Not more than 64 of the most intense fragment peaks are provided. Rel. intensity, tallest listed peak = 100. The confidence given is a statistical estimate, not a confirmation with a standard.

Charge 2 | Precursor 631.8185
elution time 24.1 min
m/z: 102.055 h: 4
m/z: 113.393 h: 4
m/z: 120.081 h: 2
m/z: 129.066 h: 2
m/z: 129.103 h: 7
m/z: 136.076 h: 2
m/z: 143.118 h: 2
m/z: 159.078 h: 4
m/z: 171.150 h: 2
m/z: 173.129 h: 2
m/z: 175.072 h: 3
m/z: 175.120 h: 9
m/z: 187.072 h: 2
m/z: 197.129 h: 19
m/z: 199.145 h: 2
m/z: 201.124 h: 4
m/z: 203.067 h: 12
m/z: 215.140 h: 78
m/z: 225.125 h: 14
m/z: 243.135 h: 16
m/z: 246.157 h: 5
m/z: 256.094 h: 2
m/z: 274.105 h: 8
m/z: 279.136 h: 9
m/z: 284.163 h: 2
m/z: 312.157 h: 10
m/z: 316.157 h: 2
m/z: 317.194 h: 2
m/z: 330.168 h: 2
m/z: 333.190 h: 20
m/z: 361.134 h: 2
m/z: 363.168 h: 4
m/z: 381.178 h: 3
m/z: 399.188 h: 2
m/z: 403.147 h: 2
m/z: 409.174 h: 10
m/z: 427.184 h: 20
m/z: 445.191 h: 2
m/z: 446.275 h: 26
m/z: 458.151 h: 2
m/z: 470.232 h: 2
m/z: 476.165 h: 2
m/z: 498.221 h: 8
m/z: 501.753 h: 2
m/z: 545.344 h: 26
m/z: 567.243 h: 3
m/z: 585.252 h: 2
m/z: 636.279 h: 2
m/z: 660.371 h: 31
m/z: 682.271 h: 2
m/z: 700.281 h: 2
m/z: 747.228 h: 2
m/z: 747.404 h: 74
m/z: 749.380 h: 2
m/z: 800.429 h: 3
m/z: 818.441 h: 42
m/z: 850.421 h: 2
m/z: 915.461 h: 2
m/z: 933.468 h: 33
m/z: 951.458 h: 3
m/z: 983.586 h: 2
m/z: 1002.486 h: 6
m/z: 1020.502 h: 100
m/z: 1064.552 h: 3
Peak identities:
y1: 175.120
y2: 246.157
y3: 333.190
y4: 446.275
y5: 545.344
y6: 660.371
y7: 747.404
y8: 818.441
y9: 933.468
y10: 1020.502
b2: 243.135
b3: 330.168
b4: 445.191
y8-H2O: 800.429
y9-H2O: 915.461
y10-H2O: 1002.486
y10-H2O++: 501.753
b2-H2O: 225.125
b3-H2O: 312.157
b4-H2O: 427.184
b5-H2O: 498.221
b6-H2O: 585.252
b7-H2O: 700.281
a1: 102.055
a2: 215.140
int. AS: 159.078
int. LS-CO: 173.129
int. SD-CO: 175.072
int. DA: 187.072
int. LS: 201.124
int. SD: 203.067
int. SDA-H2O: 256.094
int. SDA: 274.105
int. SDAS: 361.134
Peptide matches:
- ELSDASDVLSAR	very high
Modified residues: none | Formula: C51H87N15O22 | Calculated monoisotopic mass: 1261.6150 Da | Precursor mass error: +5.9 ppm | Explained intensity: 85% | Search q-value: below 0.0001 | Protein: Chemotaxis protein (C3Y92_04050, A0A4P6HIS8) | Residues: 401-412 | Measured neutral mass: 1261.622 Da | Order taken from the database: E1-L2

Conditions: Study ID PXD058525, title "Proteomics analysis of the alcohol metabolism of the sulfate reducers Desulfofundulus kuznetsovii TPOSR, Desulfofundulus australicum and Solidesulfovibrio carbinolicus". The sample: material: cells; genotype: wild type; treatment: electron donor: methanol; dose: 20 mM; medium: sulfate basal medium with cobalt and vitamin B12; time: mid-exponential phase. Protease used: trypsin. Spectra were acquired by HCD fragmentation; the instrument was Orbitrap Exploris 480.